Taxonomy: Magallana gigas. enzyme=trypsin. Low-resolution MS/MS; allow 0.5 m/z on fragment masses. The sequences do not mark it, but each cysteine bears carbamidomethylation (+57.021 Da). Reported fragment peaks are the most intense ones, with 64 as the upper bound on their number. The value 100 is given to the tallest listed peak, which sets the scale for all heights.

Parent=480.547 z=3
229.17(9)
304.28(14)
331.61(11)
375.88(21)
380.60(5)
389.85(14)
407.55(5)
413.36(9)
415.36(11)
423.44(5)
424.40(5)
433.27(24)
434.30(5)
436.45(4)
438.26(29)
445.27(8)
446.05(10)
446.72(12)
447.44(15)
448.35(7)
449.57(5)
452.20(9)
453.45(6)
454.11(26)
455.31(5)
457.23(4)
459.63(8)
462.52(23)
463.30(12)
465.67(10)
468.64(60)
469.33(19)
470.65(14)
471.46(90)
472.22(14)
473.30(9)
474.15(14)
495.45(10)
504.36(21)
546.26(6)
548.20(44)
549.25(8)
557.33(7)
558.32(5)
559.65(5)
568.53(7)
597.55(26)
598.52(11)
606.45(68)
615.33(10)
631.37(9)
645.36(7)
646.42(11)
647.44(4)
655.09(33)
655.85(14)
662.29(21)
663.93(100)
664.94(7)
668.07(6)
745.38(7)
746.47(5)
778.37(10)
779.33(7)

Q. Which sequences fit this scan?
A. LDKEEYNDEER 99%

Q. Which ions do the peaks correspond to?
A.
| m/z | ion |
|---|---|
| 229.17 | b2 |
| 304.28 | y2 |
| 331.61 | y5^2 |
| 389.85 | b6^2 |
| 413.36 | y6^2 |
| 433.27 | y3 |
| 434.30 | y3 iso1 |
| 446.72 | b7^2 |
| 504.36 | b8^2 |
| 548.20 | y4 |
| 549.25 | y4 iso1 |
| 606.45 | y9^2 |
| 615.33 | b5 |
| 662.29 | y5 |
| 663.93 | y10^2 |
| 778.37 | b6 |

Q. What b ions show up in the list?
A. b2, b5, b6, b7 and b8.

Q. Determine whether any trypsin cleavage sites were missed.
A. Cleavage was missed after K3, for a total of 1.

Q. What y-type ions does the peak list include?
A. y2, y3, y4, y5, y6, y9 and y10.